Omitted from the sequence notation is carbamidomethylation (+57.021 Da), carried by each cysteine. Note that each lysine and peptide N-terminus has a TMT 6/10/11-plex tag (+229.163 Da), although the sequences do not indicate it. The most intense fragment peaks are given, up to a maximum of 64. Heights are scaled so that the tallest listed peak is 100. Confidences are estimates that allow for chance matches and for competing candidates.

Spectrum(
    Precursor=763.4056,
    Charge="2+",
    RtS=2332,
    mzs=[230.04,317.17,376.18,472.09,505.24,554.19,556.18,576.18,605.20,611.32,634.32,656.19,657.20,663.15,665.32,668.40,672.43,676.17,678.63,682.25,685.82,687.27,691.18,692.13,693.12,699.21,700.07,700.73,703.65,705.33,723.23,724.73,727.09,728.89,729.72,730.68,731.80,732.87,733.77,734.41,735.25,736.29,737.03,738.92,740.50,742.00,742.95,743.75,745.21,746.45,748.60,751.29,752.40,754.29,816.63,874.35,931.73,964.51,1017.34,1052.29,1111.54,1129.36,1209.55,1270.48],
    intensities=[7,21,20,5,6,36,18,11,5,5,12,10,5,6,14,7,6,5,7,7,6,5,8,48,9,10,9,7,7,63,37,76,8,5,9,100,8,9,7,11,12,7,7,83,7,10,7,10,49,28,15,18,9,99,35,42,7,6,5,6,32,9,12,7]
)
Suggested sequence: SPGT[+79.9663]GAGLAEK
Certainty: 0.75
Other contenders: S[+79.9663]PGTGAGLAEK (confidence 0.25)
Same sequence; the site is what is uncertain.
Taxon: Mus musculus
Precursor neutral mass: 1524.797 Da
Fragment matches (best match): b(1) (317.17), y(1) (376.18), y(2) (505.24), b(4)-H3PO4 (554.19), y(3) (576.18), y(10)^2 (605.20), b(5)-H3PO4 (611.32), b(4)-H2O (634.32), y(4)-NH3 (672.43), b(6)-H3PO4 (682.25), b(5)-H2O (691.18), prec-H2O^2 (754.29), y(7) (874.35), y(10)-H3PO4 (1111.54), y(10) (1209.55)

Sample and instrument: The material is from Mus musculus. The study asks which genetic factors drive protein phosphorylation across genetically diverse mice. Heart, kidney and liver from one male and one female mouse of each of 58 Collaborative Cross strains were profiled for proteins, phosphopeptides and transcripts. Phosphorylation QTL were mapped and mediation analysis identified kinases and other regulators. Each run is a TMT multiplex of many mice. Conditions of this sample: strain: Collaborative Cross strains (mixed in multiplex); material: liver; treatment: fasted 6 hours; extract: Fe-NTA phosphopeptide enrichment; multiplexed samples: male and female mice of 58 Collaborative Cross strains plus pooled reference. The proteins had been digested by trypsin. Fragmentation was done with CID. MS2 resolution: low (0.5 m/z tolerance).